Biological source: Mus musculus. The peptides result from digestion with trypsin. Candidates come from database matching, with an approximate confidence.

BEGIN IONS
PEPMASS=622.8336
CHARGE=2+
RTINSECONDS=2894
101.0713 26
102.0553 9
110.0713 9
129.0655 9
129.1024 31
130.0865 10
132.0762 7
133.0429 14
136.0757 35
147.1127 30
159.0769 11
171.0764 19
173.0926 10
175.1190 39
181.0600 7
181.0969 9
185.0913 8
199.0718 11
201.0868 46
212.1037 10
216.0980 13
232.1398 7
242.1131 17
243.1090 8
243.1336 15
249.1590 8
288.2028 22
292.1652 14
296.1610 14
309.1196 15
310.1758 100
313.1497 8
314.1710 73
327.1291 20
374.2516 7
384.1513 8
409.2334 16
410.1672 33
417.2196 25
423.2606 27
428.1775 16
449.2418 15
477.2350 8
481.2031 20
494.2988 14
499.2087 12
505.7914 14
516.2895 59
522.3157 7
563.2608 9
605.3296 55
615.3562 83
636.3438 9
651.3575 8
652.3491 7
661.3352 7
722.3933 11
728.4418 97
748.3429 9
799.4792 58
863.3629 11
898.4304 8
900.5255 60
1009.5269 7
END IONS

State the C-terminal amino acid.
Arginine, symbol R.

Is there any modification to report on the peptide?
No.

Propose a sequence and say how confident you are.
ESQTALVVNQR - 99%

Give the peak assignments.
101.0713 immonium Q, 102.0553 a1, 175.1190 y1, 199.0718 b2-H2O, 327.1291 b3-H2O, 417.2196 y3, 428.1775 b4-H2O, 505.7914 y9-H2O++, 516.2895 y4, 615.3562 y5, 728.4418 y6, 799.4792 y7, 900.5255 y8

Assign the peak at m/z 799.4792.
Ion: y7. m/z: 799.4792. Corresponds to the last 7 residues (ALVVNQR), charge 1+.